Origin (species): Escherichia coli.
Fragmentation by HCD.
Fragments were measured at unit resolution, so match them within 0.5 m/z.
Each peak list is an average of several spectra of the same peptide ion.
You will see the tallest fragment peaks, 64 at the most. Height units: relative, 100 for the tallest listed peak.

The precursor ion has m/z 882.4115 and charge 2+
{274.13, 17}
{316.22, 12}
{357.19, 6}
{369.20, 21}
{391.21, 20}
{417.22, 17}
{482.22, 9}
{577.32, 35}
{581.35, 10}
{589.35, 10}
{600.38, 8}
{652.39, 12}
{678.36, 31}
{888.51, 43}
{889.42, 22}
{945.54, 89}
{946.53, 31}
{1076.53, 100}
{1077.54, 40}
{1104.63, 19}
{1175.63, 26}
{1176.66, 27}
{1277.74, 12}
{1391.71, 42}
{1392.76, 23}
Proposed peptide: AN(deam)SVDTVMGPLTWDEK - near certain
Formula: C76H118N18O28S | Monoisotopic mass: 1762.8084 Da | Backbone bonds with an ion: 9 of 15 | Source protein: Leu/Ile/Val-binding protein (livJ, P0AD96) | Protein positions: 329-344 | Protein's organism: Escherichia coli
Explained peaks: 274.13: b3 | 391.21: y3 | 577.32: y4 | 589.35: b6 | 678.36: y5 | 888.51: y7 | 889.42: y7 M+1 | 945.54: y8 | 946.53: y8 M+1 | 1076.53: y9 | 1077.54: y9 M+1 | 1175.63: y10 | 1391.71: y12 | 1392.76: y12 M+1